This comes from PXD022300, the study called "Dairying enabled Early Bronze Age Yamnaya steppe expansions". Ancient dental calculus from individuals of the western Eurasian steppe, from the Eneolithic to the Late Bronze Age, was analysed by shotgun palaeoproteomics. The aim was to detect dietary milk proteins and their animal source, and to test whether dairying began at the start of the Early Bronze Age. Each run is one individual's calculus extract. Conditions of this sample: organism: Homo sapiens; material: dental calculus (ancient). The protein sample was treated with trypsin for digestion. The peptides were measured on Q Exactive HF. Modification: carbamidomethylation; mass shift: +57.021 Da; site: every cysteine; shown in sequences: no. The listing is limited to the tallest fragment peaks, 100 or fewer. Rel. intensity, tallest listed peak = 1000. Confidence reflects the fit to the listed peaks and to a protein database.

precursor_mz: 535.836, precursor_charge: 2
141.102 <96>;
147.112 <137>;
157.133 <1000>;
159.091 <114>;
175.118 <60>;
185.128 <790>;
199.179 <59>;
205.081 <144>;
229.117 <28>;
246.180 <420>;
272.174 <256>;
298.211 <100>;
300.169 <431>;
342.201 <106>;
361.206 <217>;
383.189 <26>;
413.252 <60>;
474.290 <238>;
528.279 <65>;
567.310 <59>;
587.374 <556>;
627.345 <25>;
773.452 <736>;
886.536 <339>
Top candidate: ALLWLIDVK
Confidence in the match: 99%
PTMs: none | Molecular formula: C53H87N11O12
Fragment annotation:
147.112: y1
157.133: a2
159.091: immonium W
185.128: b2
229.117: internal ID
246.180: y2
272.174: internal LW-CO
298.211: b3
300.169: internal LW
342.201: internal LID
361.206: y3
413.252: internal LLW
474.290: y4
528.279: internal WLID
587.374: y5
773.452: y6
886.536: y7